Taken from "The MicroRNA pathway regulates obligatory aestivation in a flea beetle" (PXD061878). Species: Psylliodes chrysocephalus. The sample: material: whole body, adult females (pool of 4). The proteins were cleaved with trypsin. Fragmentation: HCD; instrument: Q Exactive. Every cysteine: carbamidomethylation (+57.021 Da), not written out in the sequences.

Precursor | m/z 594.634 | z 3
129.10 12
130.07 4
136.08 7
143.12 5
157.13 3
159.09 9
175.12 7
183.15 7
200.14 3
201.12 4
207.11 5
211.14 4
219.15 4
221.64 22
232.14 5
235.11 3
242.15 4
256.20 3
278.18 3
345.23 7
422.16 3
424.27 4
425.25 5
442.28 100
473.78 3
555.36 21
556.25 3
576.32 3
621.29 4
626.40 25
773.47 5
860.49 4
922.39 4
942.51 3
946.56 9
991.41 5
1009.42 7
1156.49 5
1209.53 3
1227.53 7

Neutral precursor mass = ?
1780.880 Da, the result of (m/z minus 1.00728) times 3.

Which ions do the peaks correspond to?
175.12 y1, 232.14 y2, 345.23 y3, 442.28 y4, 221.64 y4^2, 555.36 y5, 278.18 y5^2, 626.40 y6, 773.47 y7, 860.49 y8, 200.14 b2, 621.29 b5, 922.39 b7, 1009.42 b8, 1156.49 b9, 1227.53 b10, 424.27 y4-H2O, 425.25 y4-NH3, 991.41 b8-H2O, 1209.53 b10-H2O, 183.15 int(LP-CO), 207.11 int(SF-CO), 211.14 int(LP), 235.11 int(SF), 422.16 int(YEE), 136.08 imm Y, 159.09 imm W

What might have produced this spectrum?
AKYEEWDSFALPIGR
Confidence in the match: confident